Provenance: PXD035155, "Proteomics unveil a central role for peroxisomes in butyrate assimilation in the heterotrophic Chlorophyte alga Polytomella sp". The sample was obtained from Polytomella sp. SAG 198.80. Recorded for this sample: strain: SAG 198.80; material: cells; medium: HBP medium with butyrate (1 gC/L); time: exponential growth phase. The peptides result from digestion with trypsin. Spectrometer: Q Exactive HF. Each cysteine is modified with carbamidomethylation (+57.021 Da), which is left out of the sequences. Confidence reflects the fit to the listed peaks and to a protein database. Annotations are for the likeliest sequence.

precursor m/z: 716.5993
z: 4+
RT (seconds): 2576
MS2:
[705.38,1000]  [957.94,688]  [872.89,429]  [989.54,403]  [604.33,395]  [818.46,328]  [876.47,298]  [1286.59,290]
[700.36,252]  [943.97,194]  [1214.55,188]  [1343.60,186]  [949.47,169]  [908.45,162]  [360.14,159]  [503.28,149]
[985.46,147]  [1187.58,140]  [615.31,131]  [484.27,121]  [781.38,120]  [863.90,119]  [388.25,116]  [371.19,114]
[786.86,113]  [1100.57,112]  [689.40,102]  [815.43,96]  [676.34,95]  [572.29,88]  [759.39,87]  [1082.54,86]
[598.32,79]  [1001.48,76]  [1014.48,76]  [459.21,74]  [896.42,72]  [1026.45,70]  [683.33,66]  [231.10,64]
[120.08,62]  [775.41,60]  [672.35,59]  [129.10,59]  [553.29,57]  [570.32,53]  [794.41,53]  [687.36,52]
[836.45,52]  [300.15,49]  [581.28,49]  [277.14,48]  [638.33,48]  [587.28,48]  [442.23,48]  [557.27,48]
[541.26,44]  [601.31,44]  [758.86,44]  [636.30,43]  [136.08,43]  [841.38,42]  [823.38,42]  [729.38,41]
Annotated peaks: 388.25 (y4); 503.28 (y5); 604.33 (y6); 705.38 (y7); 818.46 (y8); 231.10 (b2); 360.14 (b3); 459.21 (b4); 572.29 (b5); 786.86 (b13(2+)); 872.89 (b15(2+)); 957.94 (b17(2+)); 129.10 (y1-H2O); 687.36 (y7-H2O); 120.08 (F immonium)
Proposed peptide: TEEVLEKDGWFHTGDIGMITTDGALK
Reliability: secure
Other contenders: none in contention
Formula: C126H195N31O43S
Monoisotopic mass: 2862.3746 Da
Precursor error: -2.3 ppm
Bond coverage: 12 of 25
Precursor neutral mass: 2862.368 Da
Residues whose order the peaks leave open: T1-E2, E6-T13, G14-D15, I16-G17, G23-K26